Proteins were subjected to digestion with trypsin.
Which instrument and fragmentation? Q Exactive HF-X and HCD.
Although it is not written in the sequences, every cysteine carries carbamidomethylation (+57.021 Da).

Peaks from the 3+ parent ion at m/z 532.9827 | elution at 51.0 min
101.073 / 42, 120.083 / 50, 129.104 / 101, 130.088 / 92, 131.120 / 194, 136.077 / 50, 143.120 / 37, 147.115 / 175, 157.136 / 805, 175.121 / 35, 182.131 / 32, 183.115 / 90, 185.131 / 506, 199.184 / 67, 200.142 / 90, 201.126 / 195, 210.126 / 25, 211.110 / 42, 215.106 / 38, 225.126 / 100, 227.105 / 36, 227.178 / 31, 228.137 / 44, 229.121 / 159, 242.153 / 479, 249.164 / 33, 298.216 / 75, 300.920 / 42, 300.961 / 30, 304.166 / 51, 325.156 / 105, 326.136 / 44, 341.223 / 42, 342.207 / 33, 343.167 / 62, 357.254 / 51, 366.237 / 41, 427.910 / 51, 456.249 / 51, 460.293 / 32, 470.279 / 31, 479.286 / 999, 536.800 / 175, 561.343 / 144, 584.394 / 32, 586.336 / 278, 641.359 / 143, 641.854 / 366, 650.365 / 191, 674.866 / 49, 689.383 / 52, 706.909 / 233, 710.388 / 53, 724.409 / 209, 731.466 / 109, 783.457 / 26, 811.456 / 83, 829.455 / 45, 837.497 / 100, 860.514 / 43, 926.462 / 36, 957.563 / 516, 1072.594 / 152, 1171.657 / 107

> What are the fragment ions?
147.115 (y1+), 357.254 (y3+), 584.394 (y5+), 731.466 (y6+), 366.237 (y6++), 860.514 (y7+), 957.563 (y8+), 479.286 (y8++), 1072.594 (y9+), 536.800 (y9++), 1171.657 (y10+), 586.336 (y10++), 650.365 (y11++), 706.909 (y12++), 185.131 (b2+), 298.216 (b3+), 129.104 (y1-H2O+), 130.088 (y1-NH3+), 470.279 (y8-H2O++), 641.359 (y11-H2O++), 641.854 (y11-NH3++), 157.136 (a2+), 199.184 (internal LL-CO), 200.142 (internal QV-CO), 215.106 (internal VD), 227.105 (internal PE), 227.178 (internal LL), 228.137 (internal QV), 242.153 (internal LQ), 341.223 (internal LQV), 343.167 (internal QVD), 456.249 (internal LQVD), 101.073 (imm. Q), 120.083 (imm. F)

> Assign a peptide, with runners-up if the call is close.
ALLQVDPEFRAPLK - very high

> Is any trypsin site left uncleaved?
Missed cleavages: 1; C-terminal to R10.